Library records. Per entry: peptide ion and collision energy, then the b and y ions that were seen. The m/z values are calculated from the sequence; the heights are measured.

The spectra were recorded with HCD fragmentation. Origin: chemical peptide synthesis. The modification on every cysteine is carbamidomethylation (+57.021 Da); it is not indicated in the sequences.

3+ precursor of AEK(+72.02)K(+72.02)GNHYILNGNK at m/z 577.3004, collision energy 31
147.113	44	y1
201.087	71	b2
261.156	11	y2
318.177	27	y3
401.203	41	b3
411.229	3	y7²⁺
432.220	33	y4
479.759	18	y8²⁺
536.757	3	b8²⁺
536.780	7	y9²⁺
545.304	57	y5
565.291	100	y10²⁺
593.299	3	b9²⁺
649.841	2	b10²⁺
658.341	3	b5
658.388	40	y6
665.349	95	y11²⁺
735.373	4	b12²⁺
765.407	100	y12²⁺
772.384	2	b6
821.452	49	y7
829.928	16	y13²⁺
909.442	1	b7
958.510	10	y8
1072.506	4	b8
1072.553	6	y9
1129.575	13	y10
1185.590	1	b9
1329.691	5	y11

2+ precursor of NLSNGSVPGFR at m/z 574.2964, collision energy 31
175.119	28	y1
228.134	20	b2
315.166	3	b3
360.195	1	y7²⁺
379.209	2	y3
476.262	19	y4
486.231	1	b5
575.330	100	y5
662.362	4	y6
672.331	1	b7
719.383	9	y7
769.384	1	b8
833.426	11	y8
920.458	28	y9

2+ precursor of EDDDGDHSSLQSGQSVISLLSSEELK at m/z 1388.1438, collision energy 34
147.113	23	y1
260.197	40	y2
389.239	27	y3
518.282	24	y4
605.314	47	y5
692.346	100	y6
779.798	13	b15²⁺
784.238	39	b7
805.430	83	y7
829.332	9	b16²⁺
871.270	41	b8
918.514	29	y8
958.302	32	b9
1005.546	99	y9
1065.058	14	y20²⁺
1071.386	36	b10
1118.630	38	y10
1199.445	54	b11
1286.477	12	b12
1304.731	23	y12
1471.557	14	b14
1489.811	22	y14
1558.589	12	b15
1576.843	30	y15
1657.657	17	b16
1704.901	14	y16
1770.741	14	b17

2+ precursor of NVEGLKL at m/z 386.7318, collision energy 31
132.102	17	y1
214.119	33	b2
260.197	52	y2
329.710	1	y6²⁺
343.161	10	b3
373.281	8	y3
430.302	53	y4
513.267	5	b5
559.345	100	y5
641.362	3	b6
658.413	6	y6

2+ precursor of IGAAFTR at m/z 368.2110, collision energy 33
171.113	2	b2
175.119	100	y1
242.150	23	b3
276.167	4	y2
313.187	8	b4
423.235	87	y3
494.272	15	y4
561.303	1	b6
622.331	5	y6

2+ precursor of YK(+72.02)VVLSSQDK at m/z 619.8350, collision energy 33
147.113	14	y1
262.140	11	y2
364.187	76	b2
390.198	8	y3
463.255	28	b3
477.230	24	y4
538.303	3	y9²⁺
562.324	5	b4
564.262	43	y5
677.346	42	y6
762.440	2	b6
776.415	64	y7
875.483	100	y8
1075.599	11	y9

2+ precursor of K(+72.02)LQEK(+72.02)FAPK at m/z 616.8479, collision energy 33
147.113	27	y1
244.166	79	y2
314.207	31	b2
315.203	26	y3
442.266	23	b3
462.271	16	y4
571.309	7	b4
662.387	19	y5
771.425	5	b5
791.430	39	y6
918.493	4	b6
919.488	100	y7
1032.572	49	y8

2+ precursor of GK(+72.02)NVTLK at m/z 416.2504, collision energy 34
147.113	94	y1
258.145	53	b2
260.197	54	y2
361.245	80	y3
372.188	24	b3
387.740	7	y6²⁺
460.313	27	y4
471.256	6	b4
572.304	2	b5
574.356	100	y5
774.472	1	y6

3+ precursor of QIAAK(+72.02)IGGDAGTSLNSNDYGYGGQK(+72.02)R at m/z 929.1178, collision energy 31
175.119	100	y1
242.150	1	b2
309.172	1	y5²⁺
313.187	30	b3
375.235	1	y2
384.224	1	b4
503.294	1	y3
560.315	2	y4
584.340	1	b5
617.337	13	y5
697.424	3	b6
780.400	1	y6
837.421	6	y7
926.494	1	b9
997.531	1	b10
1054.553	1	b11
1229.555	1	y10
1237.083	1	y23²⁺
1316.587	2	y11
1430.630	2	y12
1788.815	1	y16